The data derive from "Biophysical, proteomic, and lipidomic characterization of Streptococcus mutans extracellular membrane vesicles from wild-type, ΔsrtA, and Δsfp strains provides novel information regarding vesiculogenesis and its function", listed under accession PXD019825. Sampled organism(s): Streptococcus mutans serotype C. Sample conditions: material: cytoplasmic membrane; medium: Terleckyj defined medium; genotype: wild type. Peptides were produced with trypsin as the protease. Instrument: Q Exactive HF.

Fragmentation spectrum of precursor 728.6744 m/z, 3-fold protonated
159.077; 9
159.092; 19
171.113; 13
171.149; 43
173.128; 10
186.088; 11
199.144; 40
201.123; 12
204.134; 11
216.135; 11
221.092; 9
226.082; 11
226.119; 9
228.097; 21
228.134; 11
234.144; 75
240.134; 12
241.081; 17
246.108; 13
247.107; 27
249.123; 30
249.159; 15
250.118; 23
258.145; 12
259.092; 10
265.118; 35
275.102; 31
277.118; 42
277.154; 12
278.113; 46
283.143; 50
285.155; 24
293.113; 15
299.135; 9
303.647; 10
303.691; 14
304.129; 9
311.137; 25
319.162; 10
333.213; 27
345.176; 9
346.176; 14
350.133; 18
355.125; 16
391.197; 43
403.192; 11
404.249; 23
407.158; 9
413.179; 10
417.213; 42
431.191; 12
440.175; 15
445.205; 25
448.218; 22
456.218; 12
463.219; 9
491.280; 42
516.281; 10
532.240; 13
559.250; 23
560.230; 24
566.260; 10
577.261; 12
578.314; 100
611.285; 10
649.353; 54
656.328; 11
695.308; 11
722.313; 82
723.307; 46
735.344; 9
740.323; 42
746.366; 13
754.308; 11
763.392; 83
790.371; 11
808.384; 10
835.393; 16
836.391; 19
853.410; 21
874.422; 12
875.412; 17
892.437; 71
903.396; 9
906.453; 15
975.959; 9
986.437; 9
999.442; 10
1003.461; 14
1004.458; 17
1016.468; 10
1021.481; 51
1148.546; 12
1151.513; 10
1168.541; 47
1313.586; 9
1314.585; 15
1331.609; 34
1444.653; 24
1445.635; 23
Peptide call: EYGINYIYFEENASSAVSK - 99%
Mods: none | Formula: C99H142N22O34 | Theoretical neutral mass: 2183.0059 Da | Error: -2.1 ppm | Explained intensity: 71% | Backbone bonds with an ion: 16 of 18 | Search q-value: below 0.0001
Ion assignments:
  159.077 int(AS)
  171.113 int(GI)
  186.088 int(NA)
  216.135 y2-H2O
  221.092 int(YG)
  228.097 int(ASS-H2O)
  228.134 int(IN)
  234.144 y2
  240.134 int(SAV-H2O)
  241.081 int(EE-H2O)
  246.108 int(ASS)
  249.123 int(FE-CO)
  249.159 int(YI-CO)
  250.118 int(NY-CO)
  258.145 int(SAV)
  259.092 int(EE)
  265.118 a2
  275.102 b2-H2O
  277.118 int(FE)
  277.154 int(YI)
  278.113 int(NY)
  283.143 int(YF-CO)
  285.155 int(GIN)
  293.113 b2
  311.137 int(YF)
  333.213 y3
  345.176 int(SSAV)
  350.133 b3
  391.197 int(INY)
  404.249 y4
  445.205 b4-H2O
  448.218 int(YGIN)
  463.219 b4
  491.280 y5
  559.250 b5-H2O
  560.230 b5-NH3
  577.261 b5
  578.314 y6
  649.353 y7
  722.313 b6-H2O
  740.323 b6
  746.366 y8-NH3
  763.392 y8
  835.393 b7-H2O
  853.410 b7
  874.422 y9-H2O
  875.412 y9-NH3
  892.437 y9
  999.442 b8-NH3
  1003.461 y10-H2O
  1004.458 y10-NH3
  1016.468 b8
  1021.481 y10
  1151.513 y11-NH3
  1168.541 y11
  1313.586 y12-H2O
  1314.585 y12-NH3
  1331.609 y12